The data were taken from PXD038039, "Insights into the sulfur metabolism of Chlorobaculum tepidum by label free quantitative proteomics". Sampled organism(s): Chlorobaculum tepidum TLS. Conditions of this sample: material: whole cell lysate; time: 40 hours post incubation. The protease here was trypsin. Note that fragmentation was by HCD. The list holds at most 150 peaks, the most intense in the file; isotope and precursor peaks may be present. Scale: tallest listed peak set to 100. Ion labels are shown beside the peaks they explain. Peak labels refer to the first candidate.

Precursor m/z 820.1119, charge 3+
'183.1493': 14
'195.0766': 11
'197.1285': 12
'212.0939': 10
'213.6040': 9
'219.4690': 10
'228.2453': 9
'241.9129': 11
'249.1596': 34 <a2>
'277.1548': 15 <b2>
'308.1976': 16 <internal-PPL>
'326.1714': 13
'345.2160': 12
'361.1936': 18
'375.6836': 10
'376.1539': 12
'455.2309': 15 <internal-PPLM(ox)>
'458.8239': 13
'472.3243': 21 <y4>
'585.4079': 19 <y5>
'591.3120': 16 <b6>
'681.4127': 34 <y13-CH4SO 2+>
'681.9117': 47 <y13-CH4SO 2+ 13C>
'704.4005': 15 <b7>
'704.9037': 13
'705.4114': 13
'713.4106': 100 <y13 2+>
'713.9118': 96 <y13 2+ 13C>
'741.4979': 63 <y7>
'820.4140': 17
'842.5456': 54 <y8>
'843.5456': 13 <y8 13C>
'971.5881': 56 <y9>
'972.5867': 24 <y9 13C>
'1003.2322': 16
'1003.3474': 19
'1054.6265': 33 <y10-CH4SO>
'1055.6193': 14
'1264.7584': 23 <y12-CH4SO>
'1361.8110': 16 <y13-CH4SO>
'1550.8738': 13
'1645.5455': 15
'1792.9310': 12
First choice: YLSGLGIEAEPPLM(ox)ETGVIALLR, 90%
Modified residues: oxidation on M14 | Chemical formula: C111H184N26O34S | Precursor error: -2.0 ppm | Matched intensity: 71% | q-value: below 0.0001 | Source protein: Peptidase, M20/M25/M40 family (CT1052, Q8KDJ8) | Protein positions: 51-73 | Measured neutral mass: 2457.314 Da | Stretches of unproven order: Y1-L2, S3-G6, E8-E10, P11-M14, G17-V18, A20-R23